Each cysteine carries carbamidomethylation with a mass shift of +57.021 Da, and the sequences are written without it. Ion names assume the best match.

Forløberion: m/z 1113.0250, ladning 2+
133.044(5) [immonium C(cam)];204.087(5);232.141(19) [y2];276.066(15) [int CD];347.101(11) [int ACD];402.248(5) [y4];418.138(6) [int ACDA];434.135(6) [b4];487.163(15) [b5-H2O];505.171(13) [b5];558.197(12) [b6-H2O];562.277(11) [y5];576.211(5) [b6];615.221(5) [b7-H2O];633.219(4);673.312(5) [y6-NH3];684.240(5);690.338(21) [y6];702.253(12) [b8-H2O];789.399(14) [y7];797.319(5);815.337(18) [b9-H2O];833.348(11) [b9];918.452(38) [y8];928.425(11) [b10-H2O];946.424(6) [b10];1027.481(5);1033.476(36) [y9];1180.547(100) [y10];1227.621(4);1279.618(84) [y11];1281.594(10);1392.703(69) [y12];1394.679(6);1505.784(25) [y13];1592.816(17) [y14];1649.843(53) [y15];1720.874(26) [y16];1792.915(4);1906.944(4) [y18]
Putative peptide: SACDAAGSLLVFDEVQCGLGR
Conf.: confident
Close rivals: none
Calculated mass: 2224.0253 Da
Intensity explained: 93%
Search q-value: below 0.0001
Order taken from the database: S1-C3, G18-L19, G20-R21

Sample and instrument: Sample organism: Arabidopsis thaliana. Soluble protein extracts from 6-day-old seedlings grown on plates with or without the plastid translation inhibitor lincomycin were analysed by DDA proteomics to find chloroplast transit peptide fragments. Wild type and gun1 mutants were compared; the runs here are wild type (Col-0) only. Experimental condition: strain: Col-0; genotype: wild type; material: seedlings (cotyledons); treatment: none (no lincomycin); time: 6 days after sowing; extract: soluble protein fraction. Proteins were proteolysed with trypsin. Measurements were performed with Q Exactive as the instrument.